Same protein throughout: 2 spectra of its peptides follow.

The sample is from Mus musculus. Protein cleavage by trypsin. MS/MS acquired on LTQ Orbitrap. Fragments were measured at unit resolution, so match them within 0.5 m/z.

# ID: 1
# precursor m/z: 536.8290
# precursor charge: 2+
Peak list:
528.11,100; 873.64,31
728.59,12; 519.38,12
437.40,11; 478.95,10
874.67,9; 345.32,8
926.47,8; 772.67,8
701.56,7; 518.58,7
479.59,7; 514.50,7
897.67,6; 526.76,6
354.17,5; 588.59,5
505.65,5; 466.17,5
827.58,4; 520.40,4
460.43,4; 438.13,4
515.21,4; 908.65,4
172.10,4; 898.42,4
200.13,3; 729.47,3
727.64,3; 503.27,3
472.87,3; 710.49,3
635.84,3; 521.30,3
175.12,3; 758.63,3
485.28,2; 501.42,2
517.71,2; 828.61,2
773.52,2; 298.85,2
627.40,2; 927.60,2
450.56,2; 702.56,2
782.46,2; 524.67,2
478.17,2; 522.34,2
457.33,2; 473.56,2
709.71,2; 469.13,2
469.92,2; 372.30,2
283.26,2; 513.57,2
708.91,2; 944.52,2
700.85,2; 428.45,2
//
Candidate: (cam)-AATALKDVVK
Conf.: high, 85%
Interpreted peaks:
ion	m/z
b2	200.13
b3-H2O	283.26
y3	345.32
b4	372.30
y8(2+)	437.40
y4	460.43
y9(2+)	472.87
b5	485.28
parent-H2O(2+)	528.11
y6	701.56
y6 isotope	702.56
b7-H2O	710.49
b7	728.59
b7 isotope	729.47
y7	772.67
y7 isotope	773.52
b8	827.58
b8 isotope	828.61
y8	873.64
y8 isotope	874.67
b9-H2O	908.65
b9	926.47

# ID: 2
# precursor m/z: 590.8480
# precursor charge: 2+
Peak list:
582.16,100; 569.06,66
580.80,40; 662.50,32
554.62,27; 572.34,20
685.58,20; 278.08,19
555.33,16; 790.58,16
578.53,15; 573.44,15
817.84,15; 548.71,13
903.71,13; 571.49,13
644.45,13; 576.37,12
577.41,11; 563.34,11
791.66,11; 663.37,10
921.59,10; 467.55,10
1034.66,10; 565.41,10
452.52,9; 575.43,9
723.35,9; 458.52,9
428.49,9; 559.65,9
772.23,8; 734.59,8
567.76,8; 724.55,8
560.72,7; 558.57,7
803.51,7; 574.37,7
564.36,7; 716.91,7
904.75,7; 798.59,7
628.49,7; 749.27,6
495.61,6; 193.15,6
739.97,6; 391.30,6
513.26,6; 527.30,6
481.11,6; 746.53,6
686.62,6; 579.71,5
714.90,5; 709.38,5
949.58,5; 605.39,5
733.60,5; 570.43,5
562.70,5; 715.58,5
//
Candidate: (cam)-YGIKGFPTIK
Conf.: high, 85%
Interpreted peaks:
ion	m/z
a1	193.15
b2	278.08
b3	391.30
y8(2+) or b8-H2O(2+)	452.52
y4	458.52
y9(2+)	481.11
b5	576.37
parent-H2O(2+)	582.16
y5	605.39
y6-H2O	644.45
y6	662.50
y6 isotope	663.37
b6	723.35
y7	790.58
b7-NH3	803.51
y8	903.71
y8 isotope	904.75
b8	921.59
b9	1034.66

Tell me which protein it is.
Protein disulfide-isomerase A6 (Pdia6, Q922R8).

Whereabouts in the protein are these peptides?
AATALKDVVK (68-77), YGIKGFPTIK (232-241).

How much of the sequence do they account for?
The sequence coverage is 20 of 440 residues, equal to 5%.